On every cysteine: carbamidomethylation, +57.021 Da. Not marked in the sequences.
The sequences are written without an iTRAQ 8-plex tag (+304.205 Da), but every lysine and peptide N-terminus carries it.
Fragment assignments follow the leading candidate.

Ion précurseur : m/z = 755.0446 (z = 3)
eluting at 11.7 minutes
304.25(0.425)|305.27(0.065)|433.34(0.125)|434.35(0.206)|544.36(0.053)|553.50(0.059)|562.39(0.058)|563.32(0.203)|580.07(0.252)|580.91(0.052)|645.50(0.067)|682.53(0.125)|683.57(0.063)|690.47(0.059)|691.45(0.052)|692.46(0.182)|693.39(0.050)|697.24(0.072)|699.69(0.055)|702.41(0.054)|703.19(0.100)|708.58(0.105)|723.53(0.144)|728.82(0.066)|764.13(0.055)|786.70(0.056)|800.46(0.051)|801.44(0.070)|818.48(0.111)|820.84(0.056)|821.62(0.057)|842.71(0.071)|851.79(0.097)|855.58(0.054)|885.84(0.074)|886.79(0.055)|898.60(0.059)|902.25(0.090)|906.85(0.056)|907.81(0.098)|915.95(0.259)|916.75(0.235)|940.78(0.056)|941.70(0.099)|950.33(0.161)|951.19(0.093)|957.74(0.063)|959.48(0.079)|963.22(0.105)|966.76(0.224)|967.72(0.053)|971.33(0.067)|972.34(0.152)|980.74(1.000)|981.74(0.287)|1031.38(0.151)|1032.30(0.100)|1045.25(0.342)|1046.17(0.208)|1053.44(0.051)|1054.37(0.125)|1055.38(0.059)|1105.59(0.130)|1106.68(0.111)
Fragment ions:
| m/z | ion |
|---|---|
| 304.25 | y2 |
| 433.34 | y3 |
| 562.39 | y4 |
| 690.47 | y5 |
| 818.48 | y6 |
| 708.58 | y11(2+) |
| 786.70 | y12(2+) |
| 434.35 | b1 |
| 563.32 | b2 |
| 692.46 | b3 |
| 1105.59 | b6 |
| 553.50 | b6(2+) |
| 645.50 | b8(2+) |
| 723.53 | b9(2+) |
| 851.79 | b11(2+) |
| 980.74 | b13(2+) |
| 1045.25 | b14(2+) |
| 800.46 | y6-18 |
| 801.44 | y6-17 |
| 580.07 | y9(2+) or b7-18(2+) |
| 693.39 | b3 13C |
| 1106.68 | b6 13C |
Interpretation: EEERQEALRQQEEER, probability 0.99
Calculated mass: 2262.1143 Da; Precursor mass error: -1.0 ppm; Bonds covered: 12 of 14; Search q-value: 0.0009; Observed mass: 2262.112 Da

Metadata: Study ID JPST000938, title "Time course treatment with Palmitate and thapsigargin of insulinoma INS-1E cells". This one is from Rattus rattus. Proteins digested, iTRAQ 8-plex labelled, pooled, fractionated by liquid chromatography (fractions each run separately), analysed by LC-MS/MS on LTQ Orbitrap Velos. Experimental condition: material: INS-1E insulinoma cells; strain: INS-1E. Protein cleavage by trypsin. Fragmentation by CID; spectra measured on LTQ Orbitrap Velos. Expect fragment mass errors of up to 0.5 m/z.